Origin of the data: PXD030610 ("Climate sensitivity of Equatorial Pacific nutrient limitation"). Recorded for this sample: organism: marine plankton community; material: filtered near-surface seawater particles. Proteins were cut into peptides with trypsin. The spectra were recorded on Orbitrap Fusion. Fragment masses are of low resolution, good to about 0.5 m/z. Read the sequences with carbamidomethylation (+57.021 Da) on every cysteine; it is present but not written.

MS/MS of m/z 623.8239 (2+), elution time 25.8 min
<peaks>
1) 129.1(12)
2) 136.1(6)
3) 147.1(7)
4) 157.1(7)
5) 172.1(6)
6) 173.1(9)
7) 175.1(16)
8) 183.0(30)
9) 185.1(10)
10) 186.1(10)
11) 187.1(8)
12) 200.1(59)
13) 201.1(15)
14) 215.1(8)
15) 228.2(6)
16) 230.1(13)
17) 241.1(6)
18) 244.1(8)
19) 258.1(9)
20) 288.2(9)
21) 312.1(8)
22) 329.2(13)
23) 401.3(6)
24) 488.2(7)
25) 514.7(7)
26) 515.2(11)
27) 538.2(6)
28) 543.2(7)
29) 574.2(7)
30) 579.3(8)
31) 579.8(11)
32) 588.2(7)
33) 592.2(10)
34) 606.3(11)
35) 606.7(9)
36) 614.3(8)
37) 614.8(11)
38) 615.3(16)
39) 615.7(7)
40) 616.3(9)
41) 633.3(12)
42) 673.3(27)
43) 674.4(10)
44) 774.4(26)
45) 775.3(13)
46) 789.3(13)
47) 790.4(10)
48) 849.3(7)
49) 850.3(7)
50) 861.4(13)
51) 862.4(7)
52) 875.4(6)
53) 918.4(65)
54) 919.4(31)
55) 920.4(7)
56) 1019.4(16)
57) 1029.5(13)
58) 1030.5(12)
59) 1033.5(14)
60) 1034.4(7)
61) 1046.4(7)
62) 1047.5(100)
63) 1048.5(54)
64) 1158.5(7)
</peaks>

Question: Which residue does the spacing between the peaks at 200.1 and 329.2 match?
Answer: The peaks are 129.1 apart, matching glutamate (E) with residue mass 129.0.

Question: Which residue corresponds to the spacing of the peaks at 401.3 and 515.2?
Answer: Gap of 113.9 observed, consistent with residue mass 114.0 for asparagine (N).

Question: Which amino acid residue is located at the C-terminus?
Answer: R, that is, arginine.

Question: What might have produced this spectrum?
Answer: AQEGSTGTNLLR
Assignment confidence: secure
Alternatives: none found

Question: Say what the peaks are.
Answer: 157.1: y(1)-H2O, 172.1: a(2), 175.1: y(1), 183.0: b(2)-NH3, 200.1: b(2), 288.2: y(2), 312.1: b(3)-NH3, 329.2: b(3), 401.3: y(3), 515.2: y(4), 574.2: b(6), 579.3: y(11)-H2O 2+, 588.2: y(11) 2+, 614.3: b(7)-NH3, 614.8: p-H2O 2+, 616.3: y(5), 673.3: y(6), 674.4: y(6) iso1, 774.4: y(7), 775.3: y(7) iso1, 861.4: y(8), 862.4: y(8) iso1, 918.4: y(9), 919.4: y(9) iso1, 1029.5: y(10)-H2O, 1047.5: y(10), 1048.5: y(10) iso1, 1158.5: y(11)-NH3

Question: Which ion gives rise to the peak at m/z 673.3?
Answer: Ion y(6) is the peak at m/z 673.3: the last 6 residues (GTNLLR), charge 1+.